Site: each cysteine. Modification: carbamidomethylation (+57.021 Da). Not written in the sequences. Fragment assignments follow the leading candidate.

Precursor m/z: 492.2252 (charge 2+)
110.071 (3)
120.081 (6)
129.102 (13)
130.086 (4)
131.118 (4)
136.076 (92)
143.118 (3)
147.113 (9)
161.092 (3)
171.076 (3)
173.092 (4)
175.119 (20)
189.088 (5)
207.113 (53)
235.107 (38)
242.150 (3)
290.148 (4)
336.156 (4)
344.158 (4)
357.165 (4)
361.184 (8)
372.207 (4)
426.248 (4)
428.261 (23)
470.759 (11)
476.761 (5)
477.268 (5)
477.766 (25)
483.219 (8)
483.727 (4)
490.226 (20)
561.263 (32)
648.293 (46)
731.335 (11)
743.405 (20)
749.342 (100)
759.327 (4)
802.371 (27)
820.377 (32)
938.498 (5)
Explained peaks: y1 +R at 175.12 | y2 +D at 290.15 | y3 +A at 361.18 | y4 +E at 490.23 | y5 +A at 561.26 | y6 +S at 648.29 | y7 +T at 749.34 | y8 +A at 820.38 | b2 +YA at 235.11 | b3 +T at 336.16 | y3-NH3 at 344.16 | y7-H2O at 731.34 | y8-H2O at 802.37 | a2 at 207.11 | precursor-H2O 2+ at 483.22 | int. TS-CO at 161.09 | int. TS-H2O at 171.08 | int. AT at 173.09 | int. TS at 189.09 | immonium Y at 136.08
Putative peptide: YATSAEADR [99%]
Mods: none | Calculated monoisotopic mass: 982.4356 Da | Precursor mass error: +0.3 ppm | Explained intensity: 76% | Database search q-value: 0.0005 | Precursor neutral mass: 982.436 Da | Residues the ladder does not order: none

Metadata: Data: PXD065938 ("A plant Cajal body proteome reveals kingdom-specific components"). Sample: Nicotiana benthamiana. Experimental condition: material: leaf nuclear fractions and isolated Cajal bodies; extract: fluorescence-activated sorted nuclei and particles, crosslink reversed; method: label-free, Orbitrap Exploris 480, top20 HCD; pooled peak list. The proteins underwent trypsin digestion. Multiply charged fragments may be listed at their singly charged m/z, since the data were charge-deconvoluted.